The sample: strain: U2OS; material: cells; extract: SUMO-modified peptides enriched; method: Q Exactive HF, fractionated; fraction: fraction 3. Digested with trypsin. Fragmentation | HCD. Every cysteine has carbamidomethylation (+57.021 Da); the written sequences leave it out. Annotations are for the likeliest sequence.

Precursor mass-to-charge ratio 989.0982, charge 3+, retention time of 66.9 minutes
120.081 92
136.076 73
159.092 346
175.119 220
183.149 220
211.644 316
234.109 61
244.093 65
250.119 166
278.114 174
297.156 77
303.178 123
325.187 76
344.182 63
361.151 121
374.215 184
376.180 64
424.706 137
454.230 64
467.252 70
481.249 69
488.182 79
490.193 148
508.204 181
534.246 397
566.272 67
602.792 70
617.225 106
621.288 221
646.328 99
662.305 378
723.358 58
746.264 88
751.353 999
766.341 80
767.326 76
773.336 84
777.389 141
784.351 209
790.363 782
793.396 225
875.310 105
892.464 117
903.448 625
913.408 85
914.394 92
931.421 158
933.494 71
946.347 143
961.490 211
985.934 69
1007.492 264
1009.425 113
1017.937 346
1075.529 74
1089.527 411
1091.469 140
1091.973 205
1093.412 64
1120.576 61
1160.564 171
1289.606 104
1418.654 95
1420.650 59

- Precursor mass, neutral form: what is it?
  Computed: 2964.273 Da. Method: (m/z − 1.00728) × 3.

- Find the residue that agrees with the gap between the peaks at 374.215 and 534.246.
  A gap of 160.031 fits cysteine (C) with carbamidomethylation, residue mass 160.031.

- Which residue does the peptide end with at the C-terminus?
  It is arginine (R).

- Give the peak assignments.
  175.12,y1 +R
303.18,y2 +Q
374.22,y3 +A
534.25,y4 +C
662.31,y5 +Q
790.36,y6 +Q
903.45,y7 +L
1089.53,y8 +W
1160.56,y9 +A
1289.61,y10 +E
1418.65,y11 +E
1017.94,y16²⁺
1091.47,y17²⁺ +F
278.11,b2 +NY
508.20,b4 +TE
621.29,b5 +I
784.35,b6 +Y
931.42,b7 +F
773.34,y6-NH3
985.93,y16-CH4SO²⁺
1009.43,y16-NH3²⁺
361.15,b3-H2O
490.19,b4-H2O
766.34,b6-H2O
767.33,b6-NH3
913.41,b7-H2O
914.39,b7-NH3
250.12,a2
344.18,internal TEI
488.18,internal PDM(+15.99)Q
617.23,internal PDM(+15.99)QE
746.26,internal PDM(+15.99)QEE
120.08,immonium F
136.08,immonium Y
159.09,immonium W
1091.97,y17²⁺ M+1

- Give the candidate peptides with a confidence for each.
    NYTEIYFPDM(+15.99)QEEEAWLQQCAQR (confident, 99%)

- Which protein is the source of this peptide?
  BEN domain-containing protein 3 (BEND3, Q5T5X7), residues 453 to 475.

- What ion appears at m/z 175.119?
  m/z 175.119: y1, the last residue (R), charge 1+.

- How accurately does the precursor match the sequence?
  +1.1 ppm, based on a calculated m/z of 989.0971.